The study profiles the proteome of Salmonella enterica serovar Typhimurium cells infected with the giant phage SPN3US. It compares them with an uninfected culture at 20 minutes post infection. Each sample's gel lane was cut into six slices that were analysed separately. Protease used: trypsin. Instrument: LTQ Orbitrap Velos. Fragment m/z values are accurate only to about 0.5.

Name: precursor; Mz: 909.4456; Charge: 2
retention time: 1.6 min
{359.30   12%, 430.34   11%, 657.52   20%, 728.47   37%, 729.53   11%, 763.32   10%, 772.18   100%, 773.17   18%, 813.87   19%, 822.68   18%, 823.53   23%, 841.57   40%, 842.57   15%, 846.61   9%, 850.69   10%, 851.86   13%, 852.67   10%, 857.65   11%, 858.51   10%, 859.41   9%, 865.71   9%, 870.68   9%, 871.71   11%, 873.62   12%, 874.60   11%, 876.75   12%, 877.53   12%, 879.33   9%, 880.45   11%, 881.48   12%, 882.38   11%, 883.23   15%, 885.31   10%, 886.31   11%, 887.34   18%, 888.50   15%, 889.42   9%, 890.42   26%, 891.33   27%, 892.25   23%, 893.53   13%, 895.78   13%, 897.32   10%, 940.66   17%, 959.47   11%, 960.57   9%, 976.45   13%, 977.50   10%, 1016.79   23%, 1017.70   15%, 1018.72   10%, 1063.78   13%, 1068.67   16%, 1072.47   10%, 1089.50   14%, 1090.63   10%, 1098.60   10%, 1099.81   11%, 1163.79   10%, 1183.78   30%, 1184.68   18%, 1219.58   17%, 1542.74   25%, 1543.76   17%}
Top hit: NC[Carbamidomethyl]PMMDQVIANIAALR as its M+1 isotope - strong, 90%
PTMs: carbamidomethylation on C2
Monoisotopic mass: 1815.8794 Da
Cleavages seen: 9 of 15
Precursor neutral mass: 1816.877 Da (M+1 peak)
Ion assignments: 359.30 -> y(3), 430.34 -> y(4), 657.52 -> y(6), 728.47 -> y(7), 841.57 -> y(8), 940.66 -> y(9), 1068.67 -> y(10), 1183.78 -> y(11), 1542.74 -> y(14), 772.18 -> y(14)++, 976.45 -> b(8), 1089.50 -> b(9), 959.47 -> b(8)-NH3, 1072.47 -> b(9)-NH3, 729.53 -> y(7) isotope, 842.57 -> y(8) isotope, 977.50 -> b(8) isotope, 1090.63 -> b(9) isotope, 1184.68 -> y(11) isotope, 1543.76 -> y(14) isotope